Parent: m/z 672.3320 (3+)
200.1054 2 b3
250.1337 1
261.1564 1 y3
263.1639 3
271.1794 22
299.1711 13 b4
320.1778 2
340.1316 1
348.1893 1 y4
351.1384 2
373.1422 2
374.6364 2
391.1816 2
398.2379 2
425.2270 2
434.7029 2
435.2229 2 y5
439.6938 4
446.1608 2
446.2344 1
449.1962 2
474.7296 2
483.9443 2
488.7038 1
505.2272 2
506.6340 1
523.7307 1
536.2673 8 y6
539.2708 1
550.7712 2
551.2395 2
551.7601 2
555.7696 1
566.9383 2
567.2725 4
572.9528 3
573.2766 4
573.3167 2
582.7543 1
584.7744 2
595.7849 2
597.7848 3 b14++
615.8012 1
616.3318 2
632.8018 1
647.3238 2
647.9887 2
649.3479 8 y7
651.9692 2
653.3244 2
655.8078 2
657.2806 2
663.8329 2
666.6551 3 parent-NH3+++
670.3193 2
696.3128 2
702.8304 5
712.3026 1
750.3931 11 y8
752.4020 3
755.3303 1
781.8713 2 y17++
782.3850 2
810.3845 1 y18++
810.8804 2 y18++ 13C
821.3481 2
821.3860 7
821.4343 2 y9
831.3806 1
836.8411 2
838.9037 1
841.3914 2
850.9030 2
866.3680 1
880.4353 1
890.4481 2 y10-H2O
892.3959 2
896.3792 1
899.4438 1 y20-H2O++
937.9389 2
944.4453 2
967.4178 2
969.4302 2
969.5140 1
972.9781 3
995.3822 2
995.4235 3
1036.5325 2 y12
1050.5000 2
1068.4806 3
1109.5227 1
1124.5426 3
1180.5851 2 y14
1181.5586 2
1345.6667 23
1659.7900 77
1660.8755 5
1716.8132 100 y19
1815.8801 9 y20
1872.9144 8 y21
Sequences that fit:
- AAGVPGTH(cam)SGSGASATITSSGGK, probability 50%

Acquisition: Species of origin: Caulobacter vibrioides NA1000. Recorded for this sample: strain: NA1000; medium: PYE. Protease: trypsin. Acquired on timsTOF Pro.